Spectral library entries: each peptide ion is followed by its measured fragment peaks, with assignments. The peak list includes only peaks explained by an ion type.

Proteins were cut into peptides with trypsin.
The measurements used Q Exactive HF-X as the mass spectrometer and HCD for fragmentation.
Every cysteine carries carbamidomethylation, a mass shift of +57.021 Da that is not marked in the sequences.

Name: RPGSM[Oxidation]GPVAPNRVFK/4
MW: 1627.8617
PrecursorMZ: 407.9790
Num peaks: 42
120.083 37 immonium F
127.088 28 internal PG-CO
129.104 68 y1-H2O
130.088 26 y1-NH3
143.120 76 internal VA-CO
147.115 41 y1
155.084 38 internal PG
171.115 22 internal VA
197.131 39 y3 2+
254.164 30 b2
264.127 32 b5-H2O 2+
268.169 16 internal PVA
273.133 7 b5 2+
294.185 15 y2
301.642 17 b6 2+
311.186 25 b3
325.192 6 internal GPVA
343.210 37 y9 3+
350.170 7 b7 2+
368.210 10 internal PNR
370.226 15 a4
372.223 6 y6-NH3 2+
380.209 100 b4-H2O
380.732 77 y6 2+
391.978 55 p-CH4SO 4+
392.229 48 p-CH4SO 4+ iso1
398.220 88 b4
416.252 66 y7 2+
465.786 29 y8 2+
481.257 6 b5-CH4SO
514.314 36 y9 2+
538.277 17 b6-CH4SO
542.825 33 y10 2+
545.261 11 b5
574.283 8 a6
602.275 45 b6
663.404 10 y5
743.427 9 y6-NH3
760.456 99 y6
814.468 6 y7-NH3
831.495 58 y7
930.567 16 y8
Reliability: 99%

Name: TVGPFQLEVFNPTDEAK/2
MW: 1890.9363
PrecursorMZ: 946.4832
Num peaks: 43
101.072 9 immonium Q
120.082 21 immonium F
127.088 12 internal GP-CO
129.104 14 y1-H2O
147.115 15 y1
155.084 23 internal GP
173.131 42 a2
200.142 10 y2-H2O
201.126 25 b2
214.158 9 internal QL-CO
217.137 14 internal PF-CO
218.154 18 y2
229.121 10 internal EV
242.153 12 internal QL
245.132 11 internal PF
302.154 20 internal GPF
314.139 11 internal PTD
329.187 9 y3-H2O
347.196 14 y3
373.191 33 internal PFQ
430.213 34 internal GPFQ
443.182 8 internal PTDE
462.225 12 y4
484.263 13 b5-H2O
612.323 14 b6-H2O
615.324 11 internal PFQLE
630.336 9 b6
642.319 7 y6-H2O
660.328 96 y6
725.408 11 b7-H2O
743.422 14 b7
774.372 52 y7
817.917 19 y14 2+
846.427 40 y15 2+
921.442 90 y8
953.523 8 b9-H2O
1020.513 69 y9
1131.550 12 y10-H2O
1149.557 100 y10
1262.642 76 y11
1373.676 10 y12-NH3
1390.696 21 y12
1537.764 10 y13
Reliability: 90%

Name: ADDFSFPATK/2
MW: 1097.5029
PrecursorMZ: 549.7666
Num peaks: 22
120.083 60 immonium F
129.104 52 y1-H2O
130.088 14 y1-NH3
147.115 25 y1
159.079 37 a2
187.074 51 b2
230.153 4 y2-H2O
248.164 20 y2
270.148 10 internal PAT
284.092 5 b3-H2O
302.102 62 b3
319.204 5 y3
332.129 8 internal DFS-H2O
350.139 8 internal DFS
398.245 11 y4-H2O
416.256 100 y4
545.316 7 y5-H2O
563.326 29 y5
650.360 75 y6
797.431 31 y7
912.460 31 y8
1027.491 8 y9
Reliability: 99%

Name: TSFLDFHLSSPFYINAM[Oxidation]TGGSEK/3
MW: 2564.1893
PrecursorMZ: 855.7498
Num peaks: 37
120.083 39 immonium F
129.104 12 y1-H2O
130.088 8 y1-NH3
136.078 100 immonium Y
147.114 14 y1
161.095 13 a2
189.090 18 b2
299.174 14 internal INA
318.149 10 b3-H2O
408.197 10 internal PFY
420.220 6 y4
477.234 18 y5
578.288 26 y6
607.802 7 b11-H2O 2+
616.809 5 b11 2+
661.319 11 y7-CH4SO
690.341 8 b12 2+
715.846 9 y13 2+
725.320 27 y7
732.362 14 y8-CH4SO
796.360 39 y8
846.407 28 y9-CH4SO
848.402 10 b7
893.386 9 y9-NH3
910.404 82 y9
959.492 12 y10-CH4SO
961.494 12 b8
1006.462 10 y10-NH3
1023.492 29 y10
1030.516 5 b9-H2O
1048.520 11 b9
1117.556 18 b10-H2O
1135.568 21 b10
1186.546 12 y11
1379.679 32 b12
1514.757 6 a13
1542.734 13 b13
Reliability: 99%